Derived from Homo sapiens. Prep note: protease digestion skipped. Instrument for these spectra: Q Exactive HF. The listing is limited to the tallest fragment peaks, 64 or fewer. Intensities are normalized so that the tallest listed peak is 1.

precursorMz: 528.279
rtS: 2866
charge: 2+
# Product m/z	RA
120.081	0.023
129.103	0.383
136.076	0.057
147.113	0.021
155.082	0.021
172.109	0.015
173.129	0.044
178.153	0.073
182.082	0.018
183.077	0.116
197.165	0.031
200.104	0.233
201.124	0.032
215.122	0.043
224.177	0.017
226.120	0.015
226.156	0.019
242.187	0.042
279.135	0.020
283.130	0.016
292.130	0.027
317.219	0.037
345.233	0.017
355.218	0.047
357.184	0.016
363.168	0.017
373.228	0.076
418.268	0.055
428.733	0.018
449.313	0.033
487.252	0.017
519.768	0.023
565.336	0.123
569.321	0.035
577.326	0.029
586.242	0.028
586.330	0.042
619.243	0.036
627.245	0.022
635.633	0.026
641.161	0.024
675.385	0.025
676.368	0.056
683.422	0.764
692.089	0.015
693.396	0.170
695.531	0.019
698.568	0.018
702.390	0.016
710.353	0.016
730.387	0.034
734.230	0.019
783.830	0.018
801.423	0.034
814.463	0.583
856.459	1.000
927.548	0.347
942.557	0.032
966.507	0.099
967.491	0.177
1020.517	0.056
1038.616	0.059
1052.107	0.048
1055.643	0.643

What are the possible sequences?
AQYQFTGIK (confidence 99%)

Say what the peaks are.
147.113,y1 +K
317.219,y3 +GI
418.268,y4 +T
565.336,y5 +F
693.396,y6 +Q
856.459,y7 +Y
428.733,y7++
200.104,b2 +AQ
363.168,b3 +Y
129.103,y1-H2O
242.187,y2-H2O
201.124,y4-NH3++
675.385,y6-H2O
676.368,y6-NH3
966.507,y8-H2O
967.491,y8-NH3
183.077,b2-NH3
172.109,a2
519.768,precursor-NH3++
120.081,imm F
136.076,imm Y

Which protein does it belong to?
ATP synthase F(0) complex subunit k, mitochondrial (ATP5MK, Q96IX5), residues 8 to 16.

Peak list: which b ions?
b2 and b3.

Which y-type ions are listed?
y1, y3, y4, y5, y6 and y7.